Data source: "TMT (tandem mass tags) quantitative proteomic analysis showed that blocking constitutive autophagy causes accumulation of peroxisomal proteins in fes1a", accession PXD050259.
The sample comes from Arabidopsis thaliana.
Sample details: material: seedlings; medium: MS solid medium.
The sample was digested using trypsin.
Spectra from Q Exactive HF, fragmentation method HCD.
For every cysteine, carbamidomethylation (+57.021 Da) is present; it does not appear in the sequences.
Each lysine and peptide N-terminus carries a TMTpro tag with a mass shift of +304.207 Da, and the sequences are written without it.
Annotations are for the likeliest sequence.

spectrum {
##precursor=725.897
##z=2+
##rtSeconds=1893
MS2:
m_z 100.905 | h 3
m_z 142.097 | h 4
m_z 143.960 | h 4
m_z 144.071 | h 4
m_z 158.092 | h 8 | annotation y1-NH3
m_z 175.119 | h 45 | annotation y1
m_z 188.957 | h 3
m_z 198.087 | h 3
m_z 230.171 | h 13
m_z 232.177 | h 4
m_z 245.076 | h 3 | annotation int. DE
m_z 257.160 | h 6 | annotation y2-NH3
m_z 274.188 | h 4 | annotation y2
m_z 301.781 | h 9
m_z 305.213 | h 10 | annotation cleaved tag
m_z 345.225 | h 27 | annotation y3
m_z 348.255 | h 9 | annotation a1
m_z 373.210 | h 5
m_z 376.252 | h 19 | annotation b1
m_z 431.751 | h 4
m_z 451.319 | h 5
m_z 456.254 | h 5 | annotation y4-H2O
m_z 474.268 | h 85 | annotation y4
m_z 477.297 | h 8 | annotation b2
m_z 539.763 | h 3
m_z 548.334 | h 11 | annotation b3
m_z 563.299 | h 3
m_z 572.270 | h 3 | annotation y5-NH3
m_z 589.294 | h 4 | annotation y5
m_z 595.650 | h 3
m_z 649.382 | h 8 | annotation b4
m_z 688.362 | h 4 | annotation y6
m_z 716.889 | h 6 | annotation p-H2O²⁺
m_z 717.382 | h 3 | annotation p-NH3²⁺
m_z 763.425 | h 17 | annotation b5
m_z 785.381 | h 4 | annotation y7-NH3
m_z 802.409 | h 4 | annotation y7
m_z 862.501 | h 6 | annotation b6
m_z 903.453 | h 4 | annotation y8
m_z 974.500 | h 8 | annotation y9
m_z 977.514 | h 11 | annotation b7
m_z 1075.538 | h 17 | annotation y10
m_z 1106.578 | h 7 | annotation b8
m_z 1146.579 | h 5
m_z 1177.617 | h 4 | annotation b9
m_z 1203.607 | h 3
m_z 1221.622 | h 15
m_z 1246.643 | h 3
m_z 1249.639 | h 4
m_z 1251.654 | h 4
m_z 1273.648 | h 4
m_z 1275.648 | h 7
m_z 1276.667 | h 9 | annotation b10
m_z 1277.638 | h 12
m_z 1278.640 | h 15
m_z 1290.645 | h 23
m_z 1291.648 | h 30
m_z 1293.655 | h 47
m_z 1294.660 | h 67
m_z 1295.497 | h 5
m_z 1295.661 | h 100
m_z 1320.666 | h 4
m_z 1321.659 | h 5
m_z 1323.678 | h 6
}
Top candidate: ATATNVDEAVR (prob. 0.99)
Calculated monoisotopic mass: 1449.7748 Da; Explained intensity: 45%; Cleavages seen: 10 of 10; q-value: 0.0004